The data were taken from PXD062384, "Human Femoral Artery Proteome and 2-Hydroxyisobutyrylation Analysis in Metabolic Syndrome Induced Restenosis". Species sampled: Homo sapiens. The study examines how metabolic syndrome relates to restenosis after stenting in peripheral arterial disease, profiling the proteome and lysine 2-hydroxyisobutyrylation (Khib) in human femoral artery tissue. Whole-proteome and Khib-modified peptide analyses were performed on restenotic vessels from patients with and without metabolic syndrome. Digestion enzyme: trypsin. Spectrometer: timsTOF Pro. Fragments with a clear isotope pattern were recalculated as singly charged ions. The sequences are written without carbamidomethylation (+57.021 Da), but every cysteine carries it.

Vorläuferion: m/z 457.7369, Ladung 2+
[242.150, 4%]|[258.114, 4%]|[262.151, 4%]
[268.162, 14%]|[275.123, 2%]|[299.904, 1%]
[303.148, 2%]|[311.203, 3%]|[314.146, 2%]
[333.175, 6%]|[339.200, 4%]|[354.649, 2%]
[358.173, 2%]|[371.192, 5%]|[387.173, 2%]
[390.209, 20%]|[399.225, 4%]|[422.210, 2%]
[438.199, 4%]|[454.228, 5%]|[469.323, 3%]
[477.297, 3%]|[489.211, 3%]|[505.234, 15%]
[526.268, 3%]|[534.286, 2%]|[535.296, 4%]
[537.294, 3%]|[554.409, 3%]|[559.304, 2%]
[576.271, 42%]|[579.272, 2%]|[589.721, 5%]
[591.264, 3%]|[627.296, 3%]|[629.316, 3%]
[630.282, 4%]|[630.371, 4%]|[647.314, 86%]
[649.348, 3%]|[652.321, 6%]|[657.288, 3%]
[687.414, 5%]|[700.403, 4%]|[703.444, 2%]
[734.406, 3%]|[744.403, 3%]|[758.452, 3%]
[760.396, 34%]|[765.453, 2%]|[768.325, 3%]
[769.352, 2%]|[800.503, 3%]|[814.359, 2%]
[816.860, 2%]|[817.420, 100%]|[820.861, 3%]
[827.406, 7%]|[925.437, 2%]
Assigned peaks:
y8: 817.420
y6: 647.314
y5: 576.271
y7: 760.396
y3: 390.209
y4: 505.234
b3: 268.162
internal LAAD: 371.192
internal GLA: 242.150
y2: 262.151
y6-NH3: 630.282
b4: 339.200
Peptide candidates:
1) PGLAADQSR (firm, 99%)
Mods: none
Theoretical neutral mass: 913.4617 Da
Intensity explained: 69%
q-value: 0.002
Order taken from the database: S8-R9